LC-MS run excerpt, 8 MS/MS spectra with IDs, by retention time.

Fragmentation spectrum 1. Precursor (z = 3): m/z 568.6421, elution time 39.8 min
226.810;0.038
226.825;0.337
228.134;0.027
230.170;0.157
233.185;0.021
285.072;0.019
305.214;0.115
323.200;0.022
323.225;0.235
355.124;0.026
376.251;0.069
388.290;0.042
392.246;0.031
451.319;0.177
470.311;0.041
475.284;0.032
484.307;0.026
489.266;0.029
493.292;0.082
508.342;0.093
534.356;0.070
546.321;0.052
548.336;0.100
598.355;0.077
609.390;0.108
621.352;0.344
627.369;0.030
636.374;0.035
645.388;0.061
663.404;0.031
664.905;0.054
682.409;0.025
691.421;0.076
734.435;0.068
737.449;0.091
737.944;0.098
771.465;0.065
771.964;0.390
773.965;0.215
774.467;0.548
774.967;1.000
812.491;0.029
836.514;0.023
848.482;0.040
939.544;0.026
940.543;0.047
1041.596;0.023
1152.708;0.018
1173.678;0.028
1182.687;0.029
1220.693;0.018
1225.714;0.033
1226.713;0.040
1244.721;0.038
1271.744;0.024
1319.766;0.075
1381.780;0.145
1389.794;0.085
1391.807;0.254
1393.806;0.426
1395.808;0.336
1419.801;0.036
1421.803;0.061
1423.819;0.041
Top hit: [+304.2071]-STQINEEM[+15.9949]K[+304.2071] - strong
Assigned peaks: 305.214 (whole tag), 392.246 (b1), 451.319 (y1), 475.284 (b2-H2O), 493.292 (b2), 534.356 (y2-CH4SO), 598.355 (y2), 621.352 (b3), 734.435 (b4), 848.482 (b5)

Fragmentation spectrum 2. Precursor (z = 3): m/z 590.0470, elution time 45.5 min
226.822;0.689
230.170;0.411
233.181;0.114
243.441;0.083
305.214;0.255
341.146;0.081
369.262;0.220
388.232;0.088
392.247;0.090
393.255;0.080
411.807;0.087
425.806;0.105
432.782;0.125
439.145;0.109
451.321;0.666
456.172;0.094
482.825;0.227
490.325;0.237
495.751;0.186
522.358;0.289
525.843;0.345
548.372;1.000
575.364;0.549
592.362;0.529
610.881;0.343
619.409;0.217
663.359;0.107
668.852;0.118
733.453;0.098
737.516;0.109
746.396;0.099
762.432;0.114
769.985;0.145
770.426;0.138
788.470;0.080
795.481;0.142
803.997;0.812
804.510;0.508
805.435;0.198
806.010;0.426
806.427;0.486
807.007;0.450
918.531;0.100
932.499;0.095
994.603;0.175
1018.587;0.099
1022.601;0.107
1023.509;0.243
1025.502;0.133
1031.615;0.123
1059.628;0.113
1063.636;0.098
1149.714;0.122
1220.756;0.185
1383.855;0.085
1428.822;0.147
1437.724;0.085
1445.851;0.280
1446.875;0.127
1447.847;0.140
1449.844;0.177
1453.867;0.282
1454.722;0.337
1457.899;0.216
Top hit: [+304.2071]-K[+304.2071]LNANAPK[+304.2071] - very strong
Assigned peaks: 305.214 (whole tag), 369.262 (b1 2+), 425.806 (b2 2+), 451.321 (y1), 482.825 (b3 2+), 548.372 (y2), 575.364 (b5 2+), 610.881 (b6 2+), 619.409 (y3), 733.453 (y4), 737.516 (b1), 918.531 (y6), 1031.615 (y7), 1149.714 (b5), 1220.756 (b6)

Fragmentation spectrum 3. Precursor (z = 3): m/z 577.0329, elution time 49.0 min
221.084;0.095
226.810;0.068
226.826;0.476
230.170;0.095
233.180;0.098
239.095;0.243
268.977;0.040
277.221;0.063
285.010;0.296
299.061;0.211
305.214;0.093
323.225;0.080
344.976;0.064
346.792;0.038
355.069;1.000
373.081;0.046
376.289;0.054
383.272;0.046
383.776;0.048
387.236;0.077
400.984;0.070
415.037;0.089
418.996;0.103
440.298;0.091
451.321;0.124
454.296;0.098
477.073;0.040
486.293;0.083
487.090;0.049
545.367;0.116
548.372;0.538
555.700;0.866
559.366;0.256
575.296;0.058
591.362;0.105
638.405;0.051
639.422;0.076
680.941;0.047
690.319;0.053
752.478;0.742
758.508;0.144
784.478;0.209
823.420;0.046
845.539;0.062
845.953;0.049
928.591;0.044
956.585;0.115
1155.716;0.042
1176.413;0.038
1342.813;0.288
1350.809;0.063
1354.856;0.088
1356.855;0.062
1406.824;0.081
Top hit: [+304.2071]-M[+15.9949]K[+304.2071]SPLPK[+304.2071] - strong
Assigned peaks: 305.214 (whole tag), 451.321 (y1), 486.293 (b3 2+), 548.372 (y2), 555.700 (parent-CH4SO 3+), 591.362 (b5 2+), 639.422 (y6 2+), 758.508 (y4), 845.539 (y5)

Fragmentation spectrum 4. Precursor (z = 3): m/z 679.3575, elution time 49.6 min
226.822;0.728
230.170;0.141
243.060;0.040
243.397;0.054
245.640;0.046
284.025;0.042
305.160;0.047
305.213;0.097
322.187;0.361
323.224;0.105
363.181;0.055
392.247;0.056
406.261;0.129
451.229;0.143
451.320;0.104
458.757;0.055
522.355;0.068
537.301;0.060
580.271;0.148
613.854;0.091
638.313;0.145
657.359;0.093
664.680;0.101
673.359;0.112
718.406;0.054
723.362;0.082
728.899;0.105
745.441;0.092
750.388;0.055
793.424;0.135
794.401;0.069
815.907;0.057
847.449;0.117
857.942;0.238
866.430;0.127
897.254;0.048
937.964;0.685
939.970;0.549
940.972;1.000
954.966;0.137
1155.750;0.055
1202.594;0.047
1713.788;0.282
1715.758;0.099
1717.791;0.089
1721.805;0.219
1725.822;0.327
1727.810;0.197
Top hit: [+304.2071]-TMGEAK[+304.2071]TEEEFR - very strong
Assigned peaks: 305.160 (y2-NH3), 305.213 (whole tag), 322.187 (y2), 406.261 (b1), 451.229 (y3), 537.301 (b2), 580.271 (y4), 613.854 (b6 2+), 657.359 (y8 2+), 673.359 (parent-H2O 3+), 723.362 (b4), 728.899 (b8 2+), 750.388 (y10 2+), 793.424 (b9 2+), 794.401 (b5), 815.907 (y11 2+), 857.942 (b10 2+)

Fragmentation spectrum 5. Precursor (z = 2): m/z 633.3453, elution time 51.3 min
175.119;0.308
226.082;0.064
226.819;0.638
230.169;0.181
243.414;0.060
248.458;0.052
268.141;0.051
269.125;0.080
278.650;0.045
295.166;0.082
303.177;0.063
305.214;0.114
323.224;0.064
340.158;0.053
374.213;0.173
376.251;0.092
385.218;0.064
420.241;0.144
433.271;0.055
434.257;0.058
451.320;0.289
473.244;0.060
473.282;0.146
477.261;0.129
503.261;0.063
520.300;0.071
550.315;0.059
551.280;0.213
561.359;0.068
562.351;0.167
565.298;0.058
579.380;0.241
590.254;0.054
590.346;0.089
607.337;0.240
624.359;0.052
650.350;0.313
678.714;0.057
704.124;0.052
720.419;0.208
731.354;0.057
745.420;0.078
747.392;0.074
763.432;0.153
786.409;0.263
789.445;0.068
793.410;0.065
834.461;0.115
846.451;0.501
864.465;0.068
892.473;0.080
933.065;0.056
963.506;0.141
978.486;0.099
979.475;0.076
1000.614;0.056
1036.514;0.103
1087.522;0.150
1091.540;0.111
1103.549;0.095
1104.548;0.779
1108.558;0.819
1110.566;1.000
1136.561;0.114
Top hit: [+304.2071]-DMVLEAQR - very strong
Assigned peaks: 175.119 (y1), 303.177 (y2), 305.214 (whole tag), 374.213 (y3), 420.241 (b1), 473.244 (internal MVLE), 503.261 (y4), 551.280 (b2), 650.350 (b3), 745.420 (b4-H2O), 763.432 (b4), 846.451 (y7), 892.473 (b5), 963.506 (b6)

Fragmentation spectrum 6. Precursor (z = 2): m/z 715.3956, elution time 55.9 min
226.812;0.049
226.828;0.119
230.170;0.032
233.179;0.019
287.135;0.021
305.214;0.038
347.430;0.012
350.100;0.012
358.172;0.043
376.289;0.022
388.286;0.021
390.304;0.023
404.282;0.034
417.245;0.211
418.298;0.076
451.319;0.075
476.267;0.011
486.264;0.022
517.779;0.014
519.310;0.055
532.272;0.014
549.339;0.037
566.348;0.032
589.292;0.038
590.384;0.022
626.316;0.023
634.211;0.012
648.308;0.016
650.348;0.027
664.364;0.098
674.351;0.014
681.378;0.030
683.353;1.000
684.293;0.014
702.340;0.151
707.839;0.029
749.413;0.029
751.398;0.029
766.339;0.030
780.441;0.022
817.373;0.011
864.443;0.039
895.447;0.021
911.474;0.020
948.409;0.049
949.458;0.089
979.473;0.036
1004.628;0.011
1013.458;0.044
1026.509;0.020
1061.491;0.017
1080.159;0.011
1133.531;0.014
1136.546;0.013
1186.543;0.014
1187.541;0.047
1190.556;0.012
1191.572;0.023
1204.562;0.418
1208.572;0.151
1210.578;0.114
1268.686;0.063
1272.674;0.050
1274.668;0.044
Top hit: [+304.2071]-VDMVDDK[+304.2071] - strong
Assigned peaks: 305.214 (whole tag), 376.289 (a1), 404.282 (b1), 451.319 (y1), 519.310 (b2), 566.348 (y2), 650.348 (b3), 681.378 (y3), 749.413 (b4), 780.441 (y4), 864.443 (b5), 911.474 (y5), 979.473 (b6), 1026.509 (y6)

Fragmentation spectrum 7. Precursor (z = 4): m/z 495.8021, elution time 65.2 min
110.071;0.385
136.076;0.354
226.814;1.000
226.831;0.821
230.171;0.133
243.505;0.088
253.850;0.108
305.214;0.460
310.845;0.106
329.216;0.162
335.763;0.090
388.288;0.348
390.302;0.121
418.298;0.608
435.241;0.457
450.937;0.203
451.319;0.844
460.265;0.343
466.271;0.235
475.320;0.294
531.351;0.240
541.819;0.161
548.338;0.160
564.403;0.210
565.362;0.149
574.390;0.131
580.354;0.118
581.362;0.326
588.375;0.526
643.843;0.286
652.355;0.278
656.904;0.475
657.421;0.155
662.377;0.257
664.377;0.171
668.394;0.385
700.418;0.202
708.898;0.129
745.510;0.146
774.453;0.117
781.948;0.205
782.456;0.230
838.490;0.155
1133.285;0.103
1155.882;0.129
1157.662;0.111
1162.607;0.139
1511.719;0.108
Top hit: [+304.2071]-LYSHNIRDILK[+304.2071] - very strong
Assigned peaks: 110.071 (immonium H), 136.076 (immonium Y), 305.214 (whole tag), 390.302 (a1), 418.298 (b1), 435.241 (b8 3+), 451.319 (y1), 531.351 (y6 2+), 564.403 (y2), 581.362 (b2), 588.375 (y7 2+), 643.843 (b8-NH3 2+), 652.355 (b8 2+), 656.904 (y8 2+), 668.394 (b3), 700.418 (y9 2+), 708.898 (b9 2+), 781.948 (y10 2+), 782.456 (y10 2+ M+1)

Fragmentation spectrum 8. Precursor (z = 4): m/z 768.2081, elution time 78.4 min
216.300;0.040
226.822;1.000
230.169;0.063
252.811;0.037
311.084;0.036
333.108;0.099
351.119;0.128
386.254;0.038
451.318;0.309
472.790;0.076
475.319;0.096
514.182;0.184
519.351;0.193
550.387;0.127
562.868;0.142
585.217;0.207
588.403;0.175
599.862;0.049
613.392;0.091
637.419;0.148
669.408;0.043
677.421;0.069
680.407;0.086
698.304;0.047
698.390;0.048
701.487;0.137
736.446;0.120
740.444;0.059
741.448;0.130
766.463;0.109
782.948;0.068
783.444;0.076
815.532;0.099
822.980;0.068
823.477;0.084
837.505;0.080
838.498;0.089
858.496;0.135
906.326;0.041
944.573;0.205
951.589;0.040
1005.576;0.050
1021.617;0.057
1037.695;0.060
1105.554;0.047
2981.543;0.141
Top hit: [+304.2071]-GIILNEPSLIAYQQTSPGK[+304.2071]K[+304.2071] - very strong
Assigned peaks: 451.318 (y1), 475.319 (b2), 519.351 (y4 2+), 562.868 (y5 2+), 588.403 (b3), 613.392 (y6 2+), 677.421 (y7 2+), 701.487 (b4), 741.448 (y8 2+), 815.532 (b5), 822.980 (y9 2+), 823.477 (y9 2+ M+1), 858.496 (y10 2+), 944.573 (b6), 1037.695 (y4)

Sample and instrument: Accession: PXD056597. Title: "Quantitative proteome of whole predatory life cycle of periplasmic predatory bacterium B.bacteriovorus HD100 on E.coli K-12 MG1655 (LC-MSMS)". Sample: Bdellovibrio bacteriovorus HD100. The sample: strain: HD100 and K-12 MG1655; material: cell pellet; genotype: wild type; medium: Ca/HEPES buffer. The peptides come from proteins digested with trypsin. MS used: Orbitrap Fusion Lumos.